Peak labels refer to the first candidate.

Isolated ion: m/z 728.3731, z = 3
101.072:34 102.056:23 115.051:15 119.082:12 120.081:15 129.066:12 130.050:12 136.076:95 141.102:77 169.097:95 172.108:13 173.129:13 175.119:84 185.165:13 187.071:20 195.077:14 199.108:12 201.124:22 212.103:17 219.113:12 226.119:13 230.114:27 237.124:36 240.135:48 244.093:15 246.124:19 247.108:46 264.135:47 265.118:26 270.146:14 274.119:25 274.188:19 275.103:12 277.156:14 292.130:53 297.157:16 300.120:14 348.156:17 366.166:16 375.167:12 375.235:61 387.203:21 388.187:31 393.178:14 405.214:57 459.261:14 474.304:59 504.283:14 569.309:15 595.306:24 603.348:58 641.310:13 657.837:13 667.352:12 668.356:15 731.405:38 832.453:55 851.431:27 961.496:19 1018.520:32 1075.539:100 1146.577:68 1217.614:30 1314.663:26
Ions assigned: y1+ (175.119); y2+ (274.188); y3+ (375.235); y4+ (474.304); y5+ (603.348); y6+ (731.405); y7+ (832.453); y8+ (961.496); y9+ (1018.520); y10+ (1075.539); y11+ (1146.577); y12+ (1217.614); y13+ (1314.663); y13++ (657.837); b2+ (292.130); b3+ (405.214); b4+ (504.283); b2-H2O+ (274.119); b2-NH3+ (275.103); b3-H2O+ (387.203); b3-NH3+ (388.187); b7-H2O+ (851.431); a1+ (101.072); a2+ (264.135); internal GG (115.051); internal AG (129.066); internal PA-CO (141.102); internal PA (169.097); internal VT-CO (173.129); internal GE (187.071); internal TP (199.108); internal VT (201.124); internal TQ-H2O (212.103); internal TQ (230.114); internal TY-CO (237.124); internal PAA (240.135); internal GGE (244.093); internal TY-H2O (247.108); internal TY (265.118); internal TPA (270.146); internal YL (277.156); internal PAAG (297.157); internal TYT-H2O (348.156); internal TYT (366.166); immonium E (102.056); immonium Y (136.076)
Candidate peptides:
1. QYLVTYTPAAGGETQEVTVR 99%
Theoretical neutral mass: 2182.0906 Da
Share of listed intensity explained: 87%
Species: Mus musculus
Residues the ladder does not order: Q1-Y2, T5-T7

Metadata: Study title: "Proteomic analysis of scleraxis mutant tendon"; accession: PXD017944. The biological source of the sample is Mus musculus. Experimental condition: material: plantaris tendon; genotype: scleraxis mutant; treatment: mechanical overload; time: 14 days overload; extract: 4 M guanidine-HCl soluble fraction. The proteins were cleaved with trypsin. Acquisition instrument: Q Exactive.